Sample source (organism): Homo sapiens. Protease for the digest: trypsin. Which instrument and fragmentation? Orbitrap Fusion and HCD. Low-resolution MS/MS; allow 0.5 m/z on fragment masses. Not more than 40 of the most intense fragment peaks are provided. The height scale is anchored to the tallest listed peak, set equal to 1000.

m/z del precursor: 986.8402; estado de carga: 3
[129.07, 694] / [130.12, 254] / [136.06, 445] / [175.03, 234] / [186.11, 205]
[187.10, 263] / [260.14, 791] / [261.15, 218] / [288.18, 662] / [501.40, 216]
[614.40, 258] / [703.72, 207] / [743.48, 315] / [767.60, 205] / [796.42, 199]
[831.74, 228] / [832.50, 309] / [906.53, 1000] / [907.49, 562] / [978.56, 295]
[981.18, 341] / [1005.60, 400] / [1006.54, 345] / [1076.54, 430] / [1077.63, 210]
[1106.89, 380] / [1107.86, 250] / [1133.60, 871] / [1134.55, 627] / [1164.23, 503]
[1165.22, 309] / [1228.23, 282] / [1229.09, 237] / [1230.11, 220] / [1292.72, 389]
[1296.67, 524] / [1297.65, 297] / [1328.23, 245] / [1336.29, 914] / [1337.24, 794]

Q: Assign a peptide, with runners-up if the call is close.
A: {"TWSEKDLRELFEQYGAVYEINVLR": 0.99}

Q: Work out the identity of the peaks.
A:
imm Y	136.06
y1	175.03
a2	260.14
y2 or b2	288.18
y4	501.40
y5	614.40
b11²⁺ or y12-H2O²⁺	703.72
y6	743.48
b13²⁺	831.74
y7	906.53
prec-H2O³⁺	981.18
y8	1005.60
y9	1076.54
y9 isotope	1077.63
y18²⁺	1106.89
y10	1133.60
y10 isotope	1134.55
y19²⁺	1164.23
y20²⁺	1228.23
y21²⁺	1292.72
y11	1296.67
y11 isotope	1297.65
y22²⁺ or b22²⁺	1336.29

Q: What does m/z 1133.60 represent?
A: The signal at m/z 1133.60 corresponds to y10, namely the last 10 residues (GAVYEINVLR), charge 1+.

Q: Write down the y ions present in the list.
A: y1, y4, y5, y6, y7, y8, y9, y10, y11, y18, y19, y20 and y21.

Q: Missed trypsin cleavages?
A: Missed sites: 2, after K5 and R8.